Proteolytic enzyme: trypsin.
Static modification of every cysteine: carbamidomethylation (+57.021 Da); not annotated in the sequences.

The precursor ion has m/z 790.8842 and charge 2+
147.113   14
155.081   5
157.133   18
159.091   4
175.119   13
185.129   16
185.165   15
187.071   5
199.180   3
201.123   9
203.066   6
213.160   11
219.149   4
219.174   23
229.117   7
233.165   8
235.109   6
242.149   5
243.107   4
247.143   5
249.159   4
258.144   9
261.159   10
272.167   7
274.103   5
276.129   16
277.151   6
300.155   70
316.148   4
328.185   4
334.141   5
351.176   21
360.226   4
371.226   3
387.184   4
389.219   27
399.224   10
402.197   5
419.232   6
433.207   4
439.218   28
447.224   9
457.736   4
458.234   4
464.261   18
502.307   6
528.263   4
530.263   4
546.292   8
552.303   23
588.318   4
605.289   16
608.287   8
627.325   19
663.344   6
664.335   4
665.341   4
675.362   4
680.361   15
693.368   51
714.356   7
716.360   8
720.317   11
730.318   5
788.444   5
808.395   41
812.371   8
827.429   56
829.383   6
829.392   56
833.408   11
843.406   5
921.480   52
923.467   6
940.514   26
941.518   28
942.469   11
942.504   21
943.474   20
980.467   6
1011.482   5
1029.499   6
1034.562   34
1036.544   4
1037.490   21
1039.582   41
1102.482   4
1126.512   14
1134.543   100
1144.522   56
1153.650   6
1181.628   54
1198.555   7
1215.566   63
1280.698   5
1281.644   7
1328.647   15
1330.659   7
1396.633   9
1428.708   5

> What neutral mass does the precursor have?
Taking the proton mass 1.00728 off the m/z and then multiplying by 2 gives 1579.754 Da.

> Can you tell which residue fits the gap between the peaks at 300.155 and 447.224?
The match is phenylalanine (F): gap 147.069, residue mass 147.068.

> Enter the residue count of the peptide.
The peptide is 14 residues long.

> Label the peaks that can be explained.
y1+ +R at 175.119, y5+ at 605.289, y6+ +D at 720.317, y7+ +L at 833.408, y8+ +F at 980.467, y9+ +G at 1037.490, y10+ +P at 1134.543, y12+ +DF at 1396.633, b2+ +AL at 185.129, b3+ +D at 300.155, b4+ +F at 447.224, a2+ at 157.133, int GFLD at 433.207, int PGFLD at 530.263

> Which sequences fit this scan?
{"ALDFPGFLDMMAPR": "very high"}
Probably mixed in: VNHLYSDLSDALVIFQLYEK, 3+, precursor 789.75. Ions: y1+ at 147.113, b3+ at 351.176, y3+ at 439.218, b4+ at 464.261, y4+ at 552.303, b5+ at 627.325, y5+ at 680.361, b6+ at 714.356, y6+ at 827.429, b7+ at 829.383, y7+ at 940.514, b8+ at 942.469, b9+ at 1029.499, y8+ at 1039.582, b10+ at 1144.522, b11+ at 1215.566, b12+ at 1328.647